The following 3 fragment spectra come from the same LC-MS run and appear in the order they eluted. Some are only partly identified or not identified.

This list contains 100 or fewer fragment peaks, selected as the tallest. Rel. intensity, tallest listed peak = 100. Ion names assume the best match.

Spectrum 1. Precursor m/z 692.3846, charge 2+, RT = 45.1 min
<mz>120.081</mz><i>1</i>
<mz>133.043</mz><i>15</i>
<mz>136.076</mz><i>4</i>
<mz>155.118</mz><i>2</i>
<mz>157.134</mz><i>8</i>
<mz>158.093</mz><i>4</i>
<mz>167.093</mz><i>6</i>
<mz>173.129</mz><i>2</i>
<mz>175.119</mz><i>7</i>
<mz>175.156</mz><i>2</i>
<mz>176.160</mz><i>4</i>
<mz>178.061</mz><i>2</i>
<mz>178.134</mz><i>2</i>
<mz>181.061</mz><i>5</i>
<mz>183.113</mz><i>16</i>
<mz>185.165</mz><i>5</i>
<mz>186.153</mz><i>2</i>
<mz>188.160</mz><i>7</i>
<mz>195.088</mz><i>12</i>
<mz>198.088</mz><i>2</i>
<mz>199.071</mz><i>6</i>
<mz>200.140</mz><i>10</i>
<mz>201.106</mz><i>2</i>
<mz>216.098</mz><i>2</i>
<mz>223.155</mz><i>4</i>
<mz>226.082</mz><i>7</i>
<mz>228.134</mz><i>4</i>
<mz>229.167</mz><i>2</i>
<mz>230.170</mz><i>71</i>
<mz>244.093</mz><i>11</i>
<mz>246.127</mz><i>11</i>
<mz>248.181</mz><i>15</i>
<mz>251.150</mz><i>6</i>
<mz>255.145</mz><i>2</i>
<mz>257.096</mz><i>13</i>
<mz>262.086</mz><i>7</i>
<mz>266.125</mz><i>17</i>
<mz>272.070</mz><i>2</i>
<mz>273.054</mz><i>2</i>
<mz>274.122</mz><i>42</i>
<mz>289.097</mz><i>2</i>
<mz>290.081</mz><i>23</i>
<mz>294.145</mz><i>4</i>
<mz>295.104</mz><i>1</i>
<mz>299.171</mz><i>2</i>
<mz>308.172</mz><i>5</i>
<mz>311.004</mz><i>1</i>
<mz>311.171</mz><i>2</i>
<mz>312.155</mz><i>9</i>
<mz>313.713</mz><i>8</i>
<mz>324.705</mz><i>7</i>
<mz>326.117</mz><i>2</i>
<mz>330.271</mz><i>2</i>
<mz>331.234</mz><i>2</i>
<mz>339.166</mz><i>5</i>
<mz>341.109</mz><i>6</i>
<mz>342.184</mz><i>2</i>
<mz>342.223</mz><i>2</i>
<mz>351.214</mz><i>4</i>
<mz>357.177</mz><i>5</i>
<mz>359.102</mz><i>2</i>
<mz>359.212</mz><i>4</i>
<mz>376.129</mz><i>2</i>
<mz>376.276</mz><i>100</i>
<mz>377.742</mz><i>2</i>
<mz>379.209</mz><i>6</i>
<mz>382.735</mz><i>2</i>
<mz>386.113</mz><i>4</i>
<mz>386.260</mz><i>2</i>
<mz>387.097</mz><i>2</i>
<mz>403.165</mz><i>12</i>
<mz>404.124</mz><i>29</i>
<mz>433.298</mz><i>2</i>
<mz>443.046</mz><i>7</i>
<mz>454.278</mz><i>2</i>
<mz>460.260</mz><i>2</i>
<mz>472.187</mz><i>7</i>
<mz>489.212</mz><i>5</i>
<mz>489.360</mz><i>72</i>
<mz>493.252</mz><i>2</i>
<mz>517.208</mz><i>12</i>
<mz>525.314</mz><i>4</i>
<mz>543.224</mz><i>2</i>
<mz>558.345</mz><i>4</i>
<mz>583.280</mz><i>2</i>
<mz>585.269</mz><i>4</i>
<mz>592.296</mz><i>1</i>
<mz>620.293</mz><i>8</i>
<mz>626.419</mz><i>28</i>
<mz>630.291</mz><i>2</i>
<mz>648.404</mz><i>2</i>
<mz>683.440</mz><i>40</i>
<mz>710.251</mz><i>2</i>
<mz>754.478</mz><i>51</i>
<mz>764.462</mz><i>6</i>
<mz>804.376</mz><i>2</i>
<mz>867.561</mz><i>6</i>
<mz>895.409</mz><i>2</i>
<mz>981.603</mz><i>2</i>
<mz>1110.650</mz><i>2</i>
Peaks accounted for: none made
Matches: no peptide assigned

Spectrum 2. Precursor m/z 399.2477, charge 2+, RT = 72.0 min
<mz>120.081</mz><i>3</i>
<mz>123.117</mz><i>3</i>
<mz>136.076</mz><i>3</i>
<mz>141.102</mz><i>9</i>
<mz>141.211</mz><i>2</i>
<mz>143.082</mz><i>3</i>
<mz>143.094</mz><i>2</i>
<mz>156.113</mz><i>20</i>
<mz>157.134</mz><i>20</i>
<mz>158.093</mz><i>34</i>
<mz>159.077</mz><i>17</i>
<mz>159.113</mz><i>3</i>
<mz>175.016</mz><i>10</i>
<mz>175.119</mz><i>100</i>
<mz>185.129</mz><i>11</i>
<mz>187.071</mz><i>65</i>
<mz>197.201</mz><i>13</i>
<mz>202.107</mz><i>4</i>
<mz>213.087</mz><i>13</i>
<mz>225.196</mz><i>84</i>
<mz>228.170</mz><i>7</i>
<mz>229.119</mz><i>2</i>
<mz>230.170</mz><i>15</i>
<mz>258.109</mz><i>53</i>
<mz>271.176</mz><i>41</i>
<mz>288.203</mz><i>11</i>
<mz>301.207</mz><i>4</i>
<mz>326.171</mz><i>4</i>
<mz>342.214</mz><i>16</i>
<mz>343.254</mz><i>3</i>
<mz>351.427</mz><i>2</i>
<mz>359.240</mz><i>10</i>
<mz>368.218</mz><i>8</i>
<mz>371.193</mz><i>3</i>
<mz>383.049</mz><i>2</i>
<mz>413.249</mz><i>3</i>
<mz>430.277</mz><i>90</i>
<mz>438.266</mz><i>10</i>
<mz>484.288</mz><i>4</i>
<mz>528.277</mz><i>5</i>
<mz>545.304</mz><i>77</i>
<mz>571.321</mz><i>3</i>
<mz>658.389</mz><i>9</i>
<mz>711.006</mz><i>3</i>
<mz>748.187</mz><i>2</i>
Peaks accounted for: none made
Matches: no reliable match

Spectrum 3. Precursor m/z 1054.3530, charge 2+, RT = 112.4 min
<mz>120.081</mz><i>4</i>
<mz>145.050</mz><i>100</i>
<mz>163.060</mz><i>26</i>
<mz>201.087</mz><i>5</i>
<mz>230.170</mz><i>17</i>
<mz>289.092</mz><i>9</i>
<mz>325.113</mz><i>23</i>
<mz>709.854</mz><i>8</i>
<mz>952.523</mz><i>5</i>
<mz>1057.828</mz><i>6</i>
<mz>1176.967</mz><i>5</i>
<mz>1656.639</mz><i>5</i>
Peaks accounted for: none made
Matches: unknown

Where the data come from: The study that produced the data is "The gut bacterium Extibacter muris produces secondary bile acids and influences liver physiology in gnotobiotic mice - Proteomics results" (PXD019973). In terms of species, the sample is from Mus musculus. Sample details: material: liver. Digest: trypsin. MS/MS acquired on Q Exactive HF.